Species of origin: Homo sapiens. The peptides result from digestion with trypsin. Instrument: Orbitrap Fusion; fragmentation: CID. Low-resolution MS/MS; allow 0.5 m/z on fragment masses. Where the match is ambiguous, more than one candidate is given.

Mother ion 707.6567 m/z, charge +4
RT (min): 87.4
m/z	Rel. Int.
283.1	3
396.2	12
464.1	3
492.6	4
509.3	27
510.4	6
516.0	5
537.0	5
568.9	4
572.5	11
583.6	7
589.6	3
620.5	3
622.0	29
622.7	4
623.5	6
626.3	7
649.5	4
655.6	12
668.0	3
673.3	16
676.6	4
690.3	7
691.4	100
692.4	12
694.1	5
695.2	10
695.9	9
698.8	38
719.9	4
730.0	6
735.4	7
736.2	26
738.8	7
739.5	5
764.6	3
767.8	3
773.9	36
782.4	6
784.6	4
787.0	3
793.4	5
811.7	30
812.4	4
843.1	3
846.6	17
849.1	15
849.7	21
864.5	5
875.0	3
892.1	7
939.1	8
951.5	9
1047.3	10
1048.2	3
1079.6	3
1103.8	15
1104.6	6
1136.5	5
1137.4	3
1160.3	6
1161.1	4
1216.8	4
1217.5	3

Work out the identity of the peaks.
283.1 y2 | 396.2 y3 | 509.3 y4 | 735.4 y6 | 864.5 y7 | 951.5 y8 | 1079.6 y9 | 1136.5 y10 | 719.9 y13++ | 793.4 y14++ | 572.5 b10++ | 622.0 b11++ | 695.2 b12++ | 738.8 b13++ | 782.4 b14++ | 875.0 b16++ | 939.1 b17++ | 655.6 b18+++ | 1047.3 b19++ | 698.8 b19+++ | 1103.8 b20++ | 736.2 b20+++ | 1216.8 b22++ | 811.7 b22+++ | 849.1 b23+++ | 846.6 b15++ or y7-H2O | 510.4 y4 13C | 1137.4 y10 13C

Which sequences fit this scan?
HLK[Label:13C(6)15N(2)]QYAPLLAVFSSQGQSELILLQK[Label:13C(6)15N(2)] [secure, 99%]

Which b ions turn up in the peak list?
b10, b11, b12, b13, b14, b16, b17, b18, b19, b20, b22 and b23.

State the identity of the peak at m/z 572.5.
m/z 572.5 is b10++: the first 10 residues (HLKQYAPLLA), charge 2+.

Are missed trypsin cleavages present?
Missed sites: 0.